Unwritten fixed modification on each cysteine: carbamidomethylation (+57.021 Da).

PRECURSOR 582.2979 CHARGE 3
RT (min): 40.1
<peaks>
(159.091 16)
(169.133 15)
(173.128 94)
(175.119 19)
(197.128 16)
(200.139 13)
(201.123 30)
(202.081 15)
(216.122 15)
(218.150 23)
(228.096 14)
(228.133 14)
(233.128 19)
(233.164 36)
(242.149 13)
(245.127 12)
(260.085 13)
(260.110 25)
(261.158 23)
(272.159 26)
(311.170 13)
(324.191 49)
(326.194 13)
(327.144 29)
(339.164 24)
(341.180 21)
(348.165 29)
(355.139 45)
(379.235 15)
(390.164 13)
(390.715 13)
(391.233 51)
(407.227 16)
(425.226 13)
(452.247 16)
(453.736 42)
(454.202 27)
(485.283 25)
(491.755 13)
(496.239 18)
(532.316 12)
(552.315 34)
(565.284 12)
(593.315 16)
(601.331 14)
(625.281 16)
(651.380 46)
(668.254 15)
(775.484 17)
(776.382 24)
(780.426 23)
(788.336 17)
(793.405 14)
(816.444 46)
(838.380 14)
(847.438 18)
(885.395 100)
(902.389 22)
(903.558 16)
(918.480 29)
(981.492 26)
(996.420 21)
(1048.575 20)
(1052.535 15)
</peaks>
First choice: SISAIFLQPYEYDAK (good)
Modifications: none | Molecular formula: C82H121N17O25 | Calculated monoisotopic mass: 1743.8720 Da | Mass error: -0.0 ppm | Bonds covered: 5 of 14 | Observed mass: 1743.872 Da | Stretches of unproven order: S1-I2, S3-Q8, P9-Y10, Y12-D13, A14-K15
Peak annotations: y2 = 218.15; y4 = 496.24; y5 = 625.28; y7 = 885.40; b2 = 201.12; y2-H2O = 200.14; y8-NH3 = 996.42; b4-H2O = 341.18; b6-H2O = 601.33; a2 = 173.13; internal-ISA = 272.16; internal-PYE = 390.16; internal-PYEYD = 668.25

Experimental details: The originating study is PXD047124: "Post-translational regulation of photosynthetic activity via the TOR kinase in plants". Sample source (organism): Nicotiana benthamiana. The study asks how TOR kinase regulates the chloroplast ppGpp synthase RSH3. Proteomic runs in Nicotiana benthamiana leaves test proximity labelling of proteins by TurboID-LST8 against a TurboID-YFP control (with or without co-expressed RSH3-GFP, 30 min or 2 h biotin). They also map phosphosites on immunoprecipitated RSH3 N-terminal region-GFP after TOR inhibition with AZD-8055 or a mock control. Sample conditions: material: leaf; treatment: AZD-8055 (TOR inhibitor); dose: 10 µM. enzyme=trypsin. Acquisition details: instrument Q Exactive, fragmentation HCD.